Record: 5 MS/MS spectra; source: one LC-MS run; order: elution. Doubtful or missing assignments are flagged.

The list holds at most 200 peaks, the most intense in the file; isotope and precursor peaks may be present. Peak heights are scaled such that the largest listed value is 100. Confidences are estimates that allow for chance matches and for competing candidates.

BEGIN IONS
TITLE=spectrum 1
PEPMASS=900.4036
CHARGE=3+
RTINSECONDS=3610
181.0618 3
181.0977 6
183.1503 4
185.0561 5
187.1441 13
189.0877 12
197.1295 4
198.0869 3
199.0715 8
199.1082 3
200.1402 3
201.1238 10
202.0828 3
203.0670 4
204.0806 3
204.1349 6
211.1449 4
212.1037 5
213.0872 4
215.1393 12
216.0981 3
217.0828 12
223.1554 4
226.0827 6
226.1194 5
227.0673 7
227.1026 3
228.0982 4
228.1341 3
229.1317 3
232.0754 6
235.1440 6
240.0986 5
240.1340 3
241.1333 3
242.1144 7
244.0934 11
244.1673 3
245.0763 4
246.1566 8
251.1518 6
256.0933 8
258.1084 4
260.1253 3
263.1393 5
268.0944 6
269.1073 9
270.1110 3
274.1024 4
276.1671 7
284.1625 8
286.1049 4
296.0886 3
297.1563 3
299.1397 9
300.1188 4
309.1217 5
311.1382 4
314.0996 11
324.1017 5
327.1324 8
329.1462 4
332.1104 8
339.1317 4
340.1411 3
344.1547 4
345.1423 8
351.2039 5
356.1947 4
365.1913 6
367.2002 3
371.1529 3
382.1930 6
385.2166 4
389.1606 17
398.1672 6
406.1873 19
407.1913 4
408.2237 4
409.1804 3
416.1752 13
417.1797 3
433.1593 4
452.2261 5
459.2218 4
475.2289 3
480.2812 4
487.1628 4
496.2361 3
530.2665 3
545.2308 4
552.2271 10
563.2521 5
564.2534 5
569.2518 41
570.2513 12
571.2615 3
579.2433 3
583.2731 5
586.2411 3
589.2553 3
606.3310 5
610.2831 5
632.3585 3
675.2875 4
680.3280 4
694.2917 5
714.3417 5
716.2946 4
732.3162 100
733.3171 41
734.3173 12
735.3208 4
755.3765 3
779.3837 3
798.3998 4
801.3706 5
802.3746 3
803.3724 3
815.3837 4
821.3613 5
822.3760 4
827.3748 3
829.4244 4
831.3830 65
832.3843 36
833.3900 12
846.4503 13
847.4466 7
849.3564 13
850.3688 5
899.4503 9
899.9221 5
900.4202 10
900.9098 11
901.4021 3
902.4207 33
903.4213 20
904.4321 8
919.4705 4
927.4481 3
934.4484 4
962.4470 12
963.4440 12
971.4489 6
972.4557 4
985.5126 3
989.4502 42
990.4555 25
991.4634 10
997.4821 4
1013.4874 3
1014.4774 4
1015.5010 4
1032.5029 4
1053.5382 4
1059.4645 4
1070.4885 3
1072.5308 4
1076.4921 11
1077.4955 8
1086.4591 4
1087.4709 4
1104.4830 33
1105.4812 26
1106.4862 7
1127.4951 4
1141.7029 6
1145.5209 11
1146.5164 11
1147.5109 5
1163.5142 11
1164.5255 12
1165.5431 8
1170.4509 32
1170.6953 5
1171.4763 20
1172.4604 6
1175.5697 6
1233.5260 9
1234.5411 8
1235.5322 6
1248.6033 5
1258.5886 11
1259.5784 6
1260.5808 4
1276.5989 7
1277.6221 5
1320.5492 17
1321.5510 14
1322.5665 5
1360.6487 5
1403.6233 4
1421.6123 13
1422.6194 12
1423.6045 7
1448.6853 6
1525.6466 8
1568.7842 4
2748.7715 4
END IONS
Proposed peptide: SSSTAYMQLTN[+0.9840]LAPEDSAVYYC[+57.0215]AR - 70%; or SSSTAYMQ[+0.9840]LTNLAPEDSAVYYC[+57.0215]AR - 15%
Interpreted peaks under the best match:
| m/z | ion |
|---|---|
| 246.1566 | y_2 |
| 406.1873 | y_3 |
| 569.2518 | y_4 |
| 732.3162 | y_5 |
| 831.3830 | y_6 |
| 902.4207 | y_7 |
| 989.4502 | y_8 |
| 1104.4830 | y_9 |
| 1233.5260 | y_10 |
| 1070.4885 | b_10 |
| 229.1317 | y_2-NH3 |
| 389.1606 | y_3-NH3 |
| 552.2271 | y_4-NH3 |
| 971.4489 | y_8-H2O |
| 244.0934 | b_3-H2O |
| 345.1423 | b_4-H2O |
| 416.1752 | b_5-H2O |
| 579.2433 | b_6-H2O |
| 1448.6853 | b_14-H2O |
| 185.0561 | internal-DS-H2O |
| 187.1441 | internal-LT-CO |
| 189.0877 | internal-ST |
| 197.1295 | internal-LT-H2O |
| 199.0715 | internal-TN[+0.9840]-H2O |
| 199.1082 | internal-PE-CO |
| 203.0670 | internal-DS |
| 204.0806 | internal-C[+57.0215]A-CO |
| 215.1393 | internal-LT |
| 217.0828 | internal-TN[+0.9840] |
| 227.0673 | internal-ED-H2O |
| 227.1026 | internal-PE |
| 232.0754 | internal-C[+57.0215]A |
| 235.1440 | internal-VY-CO |
| 242.1144 | internal-STA-H2O |
| 245.0763 | internal-ED |
| 256.0933 | internal-DSA-H2O |
| 260.1253 | internal-STA |
| 263.1393 | internal-VY |
| 274.1024 | internal-DSA |
| 299.1397 | internal-YY-CO |
| 314.0996 | internal-EDS-H2O |
| 324.1017 | internal-YC[+57.0215] |
| 327.1324 | internal-YY |
| 332.1104 | internal-EDS |
| 487.1628 | internal-YYC[+57.0215] |
| 407.1913 | y_3 13C |
| 417.1797 | b_5-H2O 13C |
| 570.2513 | y_4 13C |
| 733.3171 | y_5 13C |
| 734.3173 | y_5 13C2 |
| 735.3208 | y_5 13C3 |
| 832.3843 | y_6 13C |
| 833.3900 | y_6 13C2 |
| 903.4213 | y_7 13C |
| 904.4321 | y_7 13C2 |
| 972.4557 | y_8-H2O 13C |
| 990.4555 | y_8 13C |
| 991.4634 | y_8 13C2 |
| 1105.4812 | y_9 13C |
| 1106.4862 | y_9 13C2 |

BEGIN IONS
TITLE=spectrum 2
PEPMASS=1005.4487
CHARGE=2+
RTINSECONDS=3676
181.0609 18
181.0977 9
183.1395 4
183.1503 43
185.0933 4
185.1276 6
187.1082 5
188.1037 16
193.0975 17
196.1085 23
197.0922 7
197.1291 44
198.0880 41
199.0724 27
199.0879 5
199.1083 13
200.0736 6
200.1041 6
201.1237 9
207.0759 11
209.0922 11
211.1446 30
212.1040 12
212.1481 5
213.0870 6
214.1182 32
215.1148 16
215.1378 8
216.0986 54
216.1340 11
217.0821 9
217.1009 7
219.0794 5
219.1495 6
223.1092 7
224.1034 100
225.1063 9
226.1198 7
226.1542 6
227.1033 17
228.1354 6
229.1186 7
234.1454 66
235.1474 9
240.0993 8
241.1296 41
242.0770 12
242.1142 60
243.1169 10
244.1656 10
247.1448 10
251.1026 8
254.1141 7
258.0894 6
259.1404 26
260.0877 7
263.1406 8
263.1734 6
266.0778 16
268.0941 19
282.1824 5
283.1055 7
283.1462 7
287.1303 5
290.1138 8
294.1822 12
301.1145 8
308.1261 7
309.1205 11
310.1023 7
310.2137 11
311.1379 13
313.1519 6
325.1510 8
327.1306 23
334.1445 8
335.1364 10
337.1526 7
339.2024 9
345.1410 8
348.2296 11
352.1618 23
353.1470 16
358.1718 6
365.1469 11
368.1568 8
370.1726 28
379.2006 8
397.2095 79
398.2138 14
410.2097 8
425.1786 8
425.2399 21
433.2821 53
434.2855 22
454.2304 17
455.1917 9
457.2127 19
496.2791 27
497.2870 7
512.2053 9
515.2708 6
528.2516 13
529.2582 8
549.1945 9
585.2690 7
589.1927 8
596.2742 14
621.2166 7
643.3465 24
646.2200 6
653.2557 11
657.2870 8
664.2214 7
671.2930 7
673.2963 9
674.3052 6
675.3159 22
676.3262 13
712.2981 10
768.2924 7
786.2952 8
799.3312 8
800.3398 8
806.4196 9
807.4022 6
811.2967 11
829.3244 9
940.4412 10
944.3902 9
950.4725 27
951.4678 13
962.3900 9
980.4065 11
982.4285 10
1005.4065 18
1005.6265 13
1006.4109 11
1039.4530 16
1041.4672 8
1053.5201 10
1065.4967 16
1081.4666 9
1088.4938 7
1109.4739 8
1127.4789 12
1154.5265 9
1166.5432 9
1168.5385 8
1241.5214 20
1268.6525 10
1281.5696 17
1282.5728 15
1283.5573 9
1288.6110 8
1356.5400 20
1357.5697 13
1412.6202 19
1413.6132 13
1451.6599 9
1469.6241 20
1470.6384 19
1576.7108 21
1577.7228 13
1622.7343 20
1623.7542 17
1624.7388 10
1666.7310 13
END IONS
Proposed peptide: NTEPVLDSD[+57.0215]GSYFMYSK - 40%
Interpreted peaks:
| m/z | ion |
|---|---|
| 234.1454 | y_2 |
| 397.2095 | y_3 |
| 528.2516 | y_4 |
| 675.3159 | y_5 |
| 982.4285 | y_8 |
| 1241.5214 | y_10 |
| 1356.5400 | y_11 |
| 1469.6241 | y_12 |
| 216.0986 | b_2 |
| 345.1410 | b_3 |
| 216.1340 | y_2-H2O |
| 379.2006 | y_3-H2O |
| 198.0880 | b_2-H2O |
| 199.0724 | b_2-NH3 |
| 327.1306 | b_3-H2O |
| 188.1037 | a_2 |
| 290.1138 | internal-GSY-H2O |
| 308.1261 | internal-GSY |
| 310.2137 | internal-PVL |
| 425.2399 | internal-PVLD |
| 455.1917 | internal-GSYF |
| 200.0736 | b_2-NH3 13C |
| 217.1009 | b_2 13C |
| 235.1474 | y_2 13C |
| 398.2138 | y_3 13C |
| 529.2582 | y_4 13C |
| 1470.6384 | y_12 13C |

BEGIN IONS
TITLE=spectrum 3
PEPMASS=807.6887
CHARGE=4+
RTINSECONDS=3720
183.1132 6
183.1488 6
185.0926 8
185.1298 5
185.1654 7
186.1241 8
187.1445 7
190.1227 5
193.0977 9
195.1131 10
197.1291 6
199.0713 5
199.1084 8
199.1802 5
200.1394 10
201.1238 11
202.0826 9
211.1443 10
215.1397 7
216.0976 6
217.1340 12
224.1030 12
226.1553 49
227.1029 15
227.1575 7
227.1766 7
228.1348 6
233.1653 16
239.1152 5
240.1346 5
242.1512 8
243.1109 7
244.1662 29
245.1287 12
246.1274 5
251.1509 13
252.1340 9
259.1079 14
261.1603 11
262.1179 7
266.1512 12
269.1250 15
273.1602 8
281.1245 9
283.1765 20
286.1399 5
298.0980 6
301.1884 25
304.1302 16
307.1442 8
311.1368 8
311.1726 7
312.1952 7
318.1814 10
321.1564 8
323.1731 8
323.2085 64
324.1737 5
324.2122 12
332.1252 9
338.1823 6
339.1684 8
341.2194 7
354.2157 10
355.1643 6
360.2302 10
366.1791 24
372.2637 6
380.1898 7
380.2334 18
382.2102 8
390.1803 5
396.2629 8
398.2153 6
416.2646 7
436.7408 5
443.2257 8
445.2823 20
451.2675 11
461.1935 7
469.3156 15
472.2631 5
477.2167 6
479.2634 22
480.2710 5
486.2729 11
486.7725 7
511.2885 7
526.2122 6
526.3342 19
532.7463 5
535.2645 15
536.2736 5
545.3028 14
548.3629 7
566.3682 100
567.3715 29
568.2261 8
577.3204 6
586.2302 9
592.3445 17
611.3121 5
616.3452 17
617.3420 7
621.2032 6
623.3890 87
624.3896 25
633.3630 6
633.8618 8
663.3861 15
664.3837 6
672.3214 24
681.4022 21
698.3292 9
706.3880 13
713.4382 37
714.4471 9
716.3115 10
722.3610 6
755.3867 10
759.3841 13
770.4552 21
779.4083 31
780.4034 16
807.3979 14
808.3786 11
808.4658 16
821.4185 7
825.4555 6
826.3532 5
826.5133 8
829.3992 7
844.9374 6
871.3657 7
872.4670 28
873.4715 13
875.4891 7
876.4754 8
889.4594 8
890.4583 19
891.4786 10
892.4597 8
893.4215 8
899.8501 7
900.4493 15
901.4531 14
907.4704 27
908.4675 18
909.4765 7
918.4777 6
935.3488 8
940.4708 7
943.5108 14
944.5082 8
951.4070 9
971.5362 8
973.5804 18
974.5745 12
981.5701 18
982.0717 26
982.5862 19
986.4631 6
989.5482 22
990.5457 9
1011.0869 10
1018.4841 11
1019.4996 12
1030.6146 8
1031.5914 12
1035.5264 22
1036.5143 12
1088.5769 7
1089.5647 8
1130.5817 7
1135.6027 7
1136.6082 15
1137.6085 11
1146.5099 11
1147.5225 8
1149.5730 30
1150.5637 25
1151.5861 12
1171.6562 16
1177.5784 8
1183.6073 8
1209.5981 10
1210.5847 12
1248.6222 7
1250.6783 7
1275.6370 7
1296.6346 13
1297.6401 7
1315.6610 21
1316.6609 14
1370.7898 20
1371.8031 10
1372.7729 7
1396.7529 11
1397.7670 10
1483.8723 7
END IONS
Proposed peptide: IPK[+57.0215]PSTPPGSSC[+57.0215]PPGNILGGPSVFIFPPKPK - 30%; or [+57.0215]-IPKPSTPPGSSC[+57.0215]PPGNILGGPSVFIFPPKPK - 5%
Interpreted peaks under the best match:
| m/z | ion |
|---|---|
| 244.1662 | y_2 |
| 372.2637 | y_3 |
| 469.3156 | y_4 |
| 566.3682 | y_5 |
| 713.4382 | y_6 |
| 826.5133 | y_7 |
| 973.5804 | y_8 |
| 1370.7898 | y_13 |
| 1483.8723 | y_14 |
| 981.5701 | y_19^2 |
| 211.1443 | b_2 |
| 396.2629 | b_3 |
| 681.4022 | b_6 |
| 759.3841 | b_15^2 |
| 226.1553 | y_2-H2O |
| 190.1227 | b_3-NH3^2 |
| 663.3861 | b_6-H2O |
| 1088.5769 | b_11-H2O |
| 1089.5647 | b_11-NH3 |
| 1248.6222 | b_12-H2O |
| 722.3610 | b_14-NH3^2 |
| 183.1488 | a_2 |
| 227.1575 | y_2-H2O 13C |
| 567.3715 | y_5 13C |
| 664.3837 | b_6-H2O 13C |
| 714.4471 | y_6 13C |
| 982.0717 | y_19^2 13C |
| 1371.8031 | y_13 13C |

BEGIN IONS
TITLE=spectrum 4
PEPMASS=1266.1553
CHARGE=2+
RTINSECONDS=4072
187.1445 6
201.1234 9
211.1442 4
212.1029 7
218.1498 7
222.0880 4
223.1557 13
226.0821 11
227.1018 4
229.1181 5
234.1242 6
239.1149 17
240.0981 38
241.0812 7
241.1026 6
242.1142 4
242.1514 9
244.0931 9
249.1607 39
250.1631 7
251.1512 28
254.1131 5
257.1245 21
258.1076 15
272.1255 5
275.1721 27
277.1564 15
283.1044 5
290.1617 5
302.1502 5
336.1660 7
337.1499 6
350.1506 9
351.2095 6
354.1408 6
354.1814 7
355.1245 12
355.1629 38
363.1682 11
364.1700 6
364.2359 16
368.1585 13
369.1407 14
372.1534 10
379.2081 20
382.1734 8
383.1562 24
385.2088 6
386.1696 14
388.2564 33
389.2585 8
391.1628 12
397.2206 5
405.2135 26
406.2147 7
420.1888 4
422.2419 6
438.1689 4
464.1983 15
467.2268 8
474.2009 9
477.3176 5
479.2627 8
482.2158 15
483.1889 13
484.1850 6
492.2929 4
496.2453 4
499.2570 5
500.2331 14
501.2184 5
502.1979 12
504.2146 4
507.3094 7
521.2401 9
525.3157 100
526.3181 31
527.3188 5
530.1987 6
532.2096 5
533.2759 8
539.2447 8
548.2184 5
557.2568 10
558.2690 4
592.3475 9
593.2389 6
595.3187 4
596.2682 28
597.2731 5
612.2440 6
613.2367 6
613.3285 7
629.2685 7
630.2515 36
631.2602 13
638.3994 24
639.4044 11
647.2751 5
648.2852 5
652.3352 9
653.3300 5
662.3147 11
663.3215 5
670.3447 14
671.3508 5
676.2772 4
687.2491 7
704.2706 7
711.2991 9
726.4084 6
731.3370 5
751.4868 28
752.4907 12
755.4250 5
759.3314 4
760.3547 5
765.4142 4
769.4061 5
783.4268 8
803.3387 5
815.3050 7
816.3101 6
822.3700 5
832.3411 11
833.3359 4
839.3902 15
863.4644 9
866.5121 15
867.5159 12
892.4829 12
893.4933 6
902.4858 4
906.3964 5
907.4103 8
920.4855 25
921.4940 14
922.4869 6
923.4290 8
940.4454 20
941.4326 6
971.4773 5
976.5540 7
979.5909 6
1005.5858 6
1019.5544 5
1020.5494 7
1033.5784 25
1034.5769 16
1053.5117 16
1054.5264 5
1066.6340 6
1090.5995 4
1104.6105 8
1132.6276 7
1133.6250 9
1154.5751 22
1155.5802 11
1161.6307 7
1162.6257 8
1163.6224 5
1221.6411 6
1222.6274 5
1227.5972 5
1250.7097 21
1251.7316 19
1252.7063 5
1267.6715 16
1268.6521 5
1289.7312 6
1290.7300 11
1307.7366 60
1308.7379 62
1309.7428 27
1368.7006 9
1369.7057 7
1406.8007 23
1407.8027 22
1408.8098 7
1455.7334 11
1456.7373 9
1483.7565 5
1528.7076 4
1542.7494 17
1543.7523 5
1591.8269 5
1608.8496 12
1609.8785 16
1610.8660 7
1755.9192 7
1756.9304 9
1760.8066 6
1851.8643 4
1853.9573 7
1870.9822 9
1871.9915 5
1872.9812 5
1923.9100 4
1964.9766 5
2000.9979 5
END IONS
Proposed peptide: YIQQENFWIGPSSIDLIHLGAK with an M+2 precursor - 60%; or YIQQEN[+0.9840]FWIGPSSIDLIHLGAK with an M+1 precursor - 30%
Interpreted peaks under the best match:
| m/z | ion |
|---|---|
| 218.1498 | y_2 |
| 275.1721 | y_3 |
| 388.2564 | y_4 |
| 525.3157 | y_5 |
| 638.3994 | y_6 |
| 751.4868 | y_7 |
| 866.5121 | y_8 |
| 979.5909 | y_9 |
| 1066.6340 | y_10 |
| 1250.7097 | y_12 |
| 1307.7366 | y_13 |
| 277.1564 | b_2 |
| 405.2135 | b_3 |
| 533.2759 | b_4 |
| 662.3147 | b_5 |
| 923.4290 | b_7 |
| 201.1234 | y_2-NH3 |
| 1289.7312 | y_13-H2O |
| 759.3314 | b_6-NH3 |
| 906.3964 | b_7-NH3 |
| 249.1607 | a_2 |
| 242.1142 | internal-GPS |
| 242.1514 | internal-LGA |
| 254.1131 | internal-PSS-H2O |
| 272.1255 | internal-PSS |
| 354.1408 | internal-QEN-H2O |
| 364.2359 | internal-LIH |
| 368.1585 | internal-QQE-H2O |
| 372.1534 | internal-QEN |
| 379.2081 | internal-HLGA |
| 385.2088 | internal-PSSI |
| 386.1696 | internal-QQE |
| 391.1628 | internal-ENF |
| 477.3176 | internal-LIHL |
| 479.2627 | internal-DLIH |
| 500.2331 | internal-PSSID |
| 250.1631 | a_2 13C |
| 389.2585 | y_4 13C |
| 406.2147 | b_3 13C |
| 526.3181 | y_5 13C |
| 527.3188 | y_5 13C2 |
| 639.4044 | y_6 13C |
| 663.3215 | b_5 13C |
| 752.4907 | y_7 13C |
| 867.5159 | y_8 13C |
| 1290.7300 | y_13-H2O 13C |
| 1308.7379 | y_13 13C |
| 1309.7428 | y_13 13C2 |

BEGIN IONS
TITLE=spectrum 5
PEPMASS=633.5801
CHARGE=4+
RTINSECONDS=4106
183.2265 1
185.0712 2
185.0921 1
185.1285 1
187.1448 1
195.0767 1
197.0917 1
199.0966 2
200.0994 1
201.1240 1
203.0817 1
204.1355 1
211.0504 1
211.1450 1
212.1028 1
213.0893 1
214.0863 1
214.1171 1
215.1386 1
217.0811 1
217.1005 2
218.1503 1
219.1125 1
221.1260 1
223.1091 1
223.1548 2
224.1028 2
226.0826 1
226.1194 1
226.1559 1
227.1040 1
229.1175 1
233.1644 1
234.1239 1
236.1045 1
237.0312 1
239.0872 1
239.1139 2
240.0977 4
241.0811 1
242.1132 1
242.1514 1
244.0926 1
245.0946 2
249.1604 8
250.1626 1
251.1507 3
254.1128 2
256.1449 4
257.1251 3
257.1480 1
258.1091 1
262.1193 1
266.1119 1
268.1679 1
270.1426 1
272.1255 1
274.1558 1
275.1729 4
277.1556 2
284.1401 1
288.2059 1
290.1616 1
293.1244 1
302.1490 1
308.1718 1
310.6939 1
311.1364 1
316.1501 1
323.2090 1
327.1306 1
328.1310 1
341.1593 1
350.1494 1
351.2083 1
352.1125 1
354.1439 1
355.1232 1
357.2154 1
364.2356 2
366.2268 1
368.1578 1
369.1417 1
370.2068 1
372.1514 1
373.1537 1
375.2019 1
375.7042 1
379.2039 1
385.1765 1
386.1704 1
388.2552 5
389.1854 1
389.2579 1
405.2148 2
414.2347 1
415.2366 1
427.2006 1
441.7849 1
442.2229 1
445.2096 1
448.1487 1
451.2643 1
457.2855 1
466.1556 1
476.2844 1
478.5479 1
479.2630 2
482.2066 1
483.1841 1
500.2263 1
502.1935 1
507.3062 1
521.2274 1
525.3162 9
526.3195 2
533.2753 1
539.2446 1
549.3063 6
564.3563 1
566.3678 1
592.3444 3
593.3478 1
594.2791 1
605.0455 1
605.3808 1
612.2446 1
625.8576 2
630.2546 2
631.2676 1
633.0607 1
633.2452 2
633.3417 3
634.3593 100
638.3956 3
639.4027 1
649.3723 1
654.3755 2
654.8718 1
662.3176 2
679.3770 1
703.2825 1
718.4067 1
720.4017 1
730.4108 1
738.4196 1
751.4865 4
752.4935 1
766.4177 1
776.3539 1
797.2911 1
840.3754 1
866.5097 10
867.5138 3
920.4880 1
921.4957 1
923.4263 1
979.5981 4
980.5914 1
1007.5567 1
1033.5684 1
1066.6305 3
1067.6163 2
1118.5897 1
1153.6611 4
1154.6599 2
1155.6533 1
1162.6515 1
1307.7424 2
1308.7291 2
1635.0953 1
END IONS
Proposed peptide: YIQQENFWIGPSSIDLIHLGAK with an M+2 precursor - 75%; or YIQQEN[+0.9840]FWIGPSSIDLIHLGAK with an M+1 precursor - 15%
Interpreted peaks under the best match:
| m/z | ion |
|---|---|
| 218.1503 | y_2 |
| 275.1729 | y_3 |
| 388.2552 | y_4 |
| 525.3162 | y_5 |
| 638.3956 | y_6 |
| 751.4865 | y_7 |
| 866.5097 | y_8 |
| 979.5981 | y_9 |
| 1066.6305 | y_10 |
| 1153.6611 | y_11 |
| 625.8576 | y_12^2 |
| 1307.7424 | y_13 |
| 654.3755 | y_13^2 |
| 277.1556 | b_2 |
| 405.2148 | b_3 |
| 533.2753 | b_4 |
| 662.3176 | b_5 |
| 776.3539 | b_6 |
| 923.4263 | b_7 |
| 201.1240 | y_2-NH3 |
| 1118.5897 | y_20-NH3^2 |
| 249.1604 | a_2 |
| 185.0921 | internal-PS |
| 223.1548 | internal-IH-CO |
| 224.1028 | internal-GPS-H2O |
| 226.0826 | internal-EN-H2O |
| 229.1175 | internal-ID |
| 234.1239 | internal-NF-CO |
| 240.0977 | internal-QE-H2O |
| 242.1132 | internal-GPS |
| 242.1514 | internal-IQ |
| 244.0926 | internal-EN |
| 251.1507 | internal-IH |
| 254.1128 | internal-PSS-H2O |
| 257.1251 | internal-QQ |
| 258.1091 | internal-QE |
| 262.1193 | internal-NF |
| 268.1679 | internal-IGP |
| 272.1255 | internal-PSS |
| 308.1718 | internal-HLG |
| 316.1501 | internal-SID |
| 354.1439 | internal-QEN-H2O |
| 364.2356 | internal-LIH |
| 368.1578 | internal-QQE-H2O |
| 370.2068 | internal-IQQ |
| 372.1514 | internal-QEN |
| 386.1704 | internal-QQE |
| 479.2630 | internal-DLIH |
| 250.1626 | a_2 13C |
| 389.2579 | y_4 13C |
| 526.3195 | y_5 13C |
| 639.4027 | y_6 13C |
| 654.8718 | y_13^2 13C |
| 752.4935 | y_7 13C |
| 867.5138 | y_8 13C |
| 1154.6599 | y_11 13C |
| 1155.6533 | y_11 13C2 |

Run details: Digestion protease: trypsin. The instrument was Q Exactive, and the fragmentation method was HCD.